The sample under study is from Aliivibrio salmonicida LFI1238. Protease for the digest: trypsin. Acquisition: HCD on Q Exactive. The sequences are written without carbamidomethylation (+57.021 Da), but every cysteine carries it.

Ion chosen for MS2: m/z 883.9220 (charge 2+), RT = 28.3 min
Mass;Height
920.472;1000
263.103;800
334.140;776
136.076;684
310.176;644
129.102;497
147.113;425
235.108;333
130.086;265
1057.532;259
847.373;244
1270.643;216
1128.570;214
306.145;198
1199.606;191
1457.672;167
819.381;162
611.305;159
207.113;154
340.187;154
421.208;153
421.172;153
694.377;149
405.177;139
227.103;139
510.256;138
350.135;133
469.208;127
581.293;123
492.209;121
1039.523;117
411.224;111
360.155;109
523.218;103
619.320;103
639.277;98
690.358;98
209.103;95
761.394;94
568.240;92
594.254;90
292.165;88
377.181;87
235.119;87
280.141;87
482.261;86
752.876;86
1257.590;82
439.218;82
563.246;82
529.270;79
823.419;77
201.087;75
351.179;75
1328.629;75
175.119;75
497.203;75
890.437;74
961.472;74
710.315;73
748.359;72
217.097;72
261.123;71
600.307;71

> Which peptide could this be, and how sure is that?
FDAYAAAHPELAAEYK (firm)

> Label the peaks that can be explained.
| m/z | ion |
|---|---|
| 129.102 | y1-H2O |
| 130.086 | y1-NH3 |
| 136.076 | imm Y |
| 147.113 | y1 |
| 201.087 | int(AE) |
| 209.103 | int(AH) |
| 227.103 | int(PE) |
| 235.108 | a2 |
| 235.119 | int(HP) |
| 263.103 | b2 |
| 280.141 | int(AAH) |
| 292.165 | y2-H2O |
| 306.145 | a3 |
| 310.176 | y2 |
| 334.140 | b3 |
| 340.187 | int(PEL) |
| 350.135 | int(DAY) |
| 351.179 | int(AAAH) |
| 377.181 | int(AYAA) |
| 411.224 | int(PELA) |
| 421.172 | int(DAYA) |
| 421.208 | y3-H2O |
| 439.218 | y3 |
| 469.208 | a4 |
| 482.261 | int(PELAA) |
| 497.203 | b4 |
| 510.256 | y4 |
| 529.270 | y9^2+ |
| 568.240 | b5 |
| 581.293 | y5 |
| 600.307 | y11^2+ |
| 611.305 | int(PELAAE) |
| 639.277 | b6 |
| 694.377 | y6 |
| 710.315 | b7 |
| 752.876 | y14^2+ |
| 819.381 | a8 |
| 823.419 | y7 |
| 847.373 | b8 |
| 920.472 | y8 |
| 1039.523 | y9-H2O |
| 1057.532 | y9 |
| 1128.570 | y10 |
| 1199.606 | y11 |
| 1257.590 | b12 |
| 1270.643 | y12 |
| 1328.629 | b13 |
| 1457.672 | b14 |

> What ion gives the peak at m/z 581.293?
m/z: 581.293 | Ion: y5 | Description: the last 5 residues (AAEYK), charge 1+

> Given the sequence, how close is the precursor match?
Error -1.0 ppm vs. calculated m/z 883.9229.